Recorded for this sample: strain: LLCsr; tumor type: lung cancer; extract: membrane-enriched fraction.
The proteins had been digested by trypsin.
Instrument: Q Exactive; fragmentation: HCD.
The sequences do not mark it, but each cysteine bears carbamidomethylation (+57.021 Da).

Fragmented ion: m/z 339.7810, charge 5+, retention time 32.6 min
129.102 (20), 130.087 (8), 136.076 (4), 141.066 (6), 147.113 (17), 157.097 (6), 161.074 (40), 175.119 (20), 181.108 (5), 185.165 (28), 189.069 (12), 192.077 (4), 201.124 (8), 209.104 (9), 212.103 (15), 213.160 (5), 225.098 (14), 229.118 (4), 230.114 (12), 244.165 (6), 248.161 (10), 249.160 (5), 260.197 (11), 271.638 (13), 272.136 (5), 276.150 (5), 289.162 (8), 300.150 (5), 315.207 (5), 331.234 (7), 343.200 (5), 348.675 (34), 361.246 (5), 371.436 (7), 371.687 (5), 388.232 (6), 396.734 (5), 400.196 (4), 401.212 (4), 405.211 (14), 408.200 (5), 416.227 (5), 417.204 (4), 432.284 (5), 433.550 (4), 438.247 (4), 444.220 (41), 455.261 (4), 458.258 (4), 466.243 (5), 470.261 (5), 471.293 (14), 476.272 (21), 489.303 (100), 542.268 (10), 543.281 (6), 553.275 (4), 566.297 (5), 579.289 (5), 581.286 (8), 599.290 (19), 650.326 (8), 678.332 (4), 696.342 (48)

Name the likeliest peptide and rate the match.
VLPSHSGIAHPGHTER
P(correct): 99%

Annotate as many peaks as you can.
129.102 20 ?
130.087 8 ?
136.076 4 ?
141.066 6 ?
147.113 17 ?
157.097 6 ?
161.074 40 ?
175.119 20 y1
181.108 5 ?
185.165 28 a2
189.069 12 ?
192.077 4 ?
201.124 8 ?
209.104 9 ?
212.103 15 ?
213.160 5 b2
225.098 14 ?
229.118 4 ?
230.114 12 ?
244.165 6 ?
248.161 10 ?
249.160 5 ?
260.197 11 ?
271.638 13 y4²⁺
272.136 5 ?
276.150 5 ?
289.162 8 ?
300.150 5 y5²⁺
315.207 5 ?
331.234 7 ?
343.200 5 ?
348.675 34 y6²⁺
361.246 5 ?
371.436 7 ?
371.687 5 ?
388.232 6 ?
396.734 5 ?
400.196 4 ?
401.212 4 ?
405.211 14 y3
408.200 5 y7-H2O²⁺
416.227 5 ?
417.204 4 y7²⁺
432.284 5 ?
433.550 4 y12³⁺
438.247 4 ?
444.220 41 ?
455.261 4 ?
458.258 4 ?
466.243 5 ?
470.261 5 ?
471.293 14 ?
476.272 21 ?
489.303 100 ?
542.268 10 y4
543.281 6 ?
553.275 4 ?
566.297 5 ?
579.289 5 int. PSHSGI
581.286 8 y11²⁺
599.290 19 y5
650.326 8 ?
678.332 4 y6-H2O
696.342 48 y6

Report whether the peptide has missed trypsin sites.
No.

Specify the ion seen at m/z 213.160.
That's b2 at m/z 213.160, in other words the first 2 residues (VL), charge 1+.